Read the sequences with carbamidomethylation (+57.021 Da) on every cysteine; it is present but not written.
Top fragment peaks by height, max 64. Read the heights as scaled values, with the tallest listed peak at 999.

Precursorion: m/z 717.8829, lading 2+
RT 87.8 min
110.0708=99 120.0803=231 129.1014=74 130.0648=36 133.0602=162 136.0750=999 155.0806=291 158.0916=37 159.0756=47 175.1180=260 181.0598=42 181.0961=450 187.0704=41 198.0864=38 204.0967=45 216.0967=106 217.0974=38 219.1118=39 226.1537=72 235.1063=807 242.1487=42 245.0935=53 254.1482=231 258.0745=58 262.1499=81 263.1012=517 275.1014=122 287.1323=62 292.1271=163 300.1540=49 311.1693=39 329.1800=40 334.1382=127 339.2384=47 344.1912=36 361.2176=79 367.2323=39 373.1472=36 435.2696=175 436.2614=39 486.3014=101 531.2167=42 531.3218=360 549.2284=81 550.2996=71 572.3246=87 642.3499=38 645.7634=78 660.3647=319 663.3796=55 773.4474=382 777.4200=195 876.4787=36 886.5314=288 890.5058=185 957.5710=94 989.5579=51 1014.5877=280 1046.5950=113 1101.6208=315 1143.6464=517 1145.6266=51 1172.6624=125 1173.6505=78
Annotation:
175.1180,y1+
262.1499,y2+
361.2176,y3+
531.3218,y5+
660.3647,y6+
773.4474,y7+
886.5314,y8+
957.5710,y9+
1014.5877,y10+
1101.6208,y11+
1172.6624,y12+
263.1012,b2+
334.1382,b3+
549.2284,b6+
158.0916,y1-NH3+
344.1912,y3-NH3+
642.3499,y6-H2O+
245.0935,b2-H2O+
531.2167,b6-H2O+
235.1063,a2+
159.0756,int(AS)
187.0704,int(EG)
198.0864,int(ASG-H2O)
216.0967,int(ASG)
219.1118,int(FA)
242.1487,int(GAL)
287.1323,int(ASGA)
300.1540,int(IEG)
329.1800,int(SGAL)
120.0803,immonium F
217.0974,int(ASG) 13C
Sequence: DFASGALIEGIVSR
Reliability: secure, 99%
Other candidates: none close
Modifications: none; Calculated monoisotopic mass: 1433.7514 Da; Error: -0.1 ppm; Intensity explained: 51%; Cleavages seen: 11 of 13; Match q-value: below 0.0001; Observed mass: 1433.751 Da; Order not fixed by the main ion series: D1-F2, G10-I11

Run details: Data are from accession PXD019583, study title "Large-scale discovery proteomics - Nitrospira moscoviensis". Sample source (organism): Nitrospira moscoviensis. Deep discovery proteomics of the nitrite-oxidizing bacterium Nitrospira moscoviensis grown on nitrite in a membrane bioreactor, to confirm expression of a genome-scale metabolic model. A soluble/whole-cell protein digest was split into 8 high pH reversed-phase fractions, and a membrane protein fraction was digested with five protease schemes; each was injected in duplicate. Experimental condition: run type: fraction series; strain: M-1; genome: NZ_CP011801.1; material: cells; medium: NOB mineral salts medium with nitrite; setting: membrane bioreactor, steady state; extract: soluble protein fraction, high pH reversed-phase fractionated; fraction: high pH fraction 6. The proteins had been digested by trypsin. Run on Q Exactive.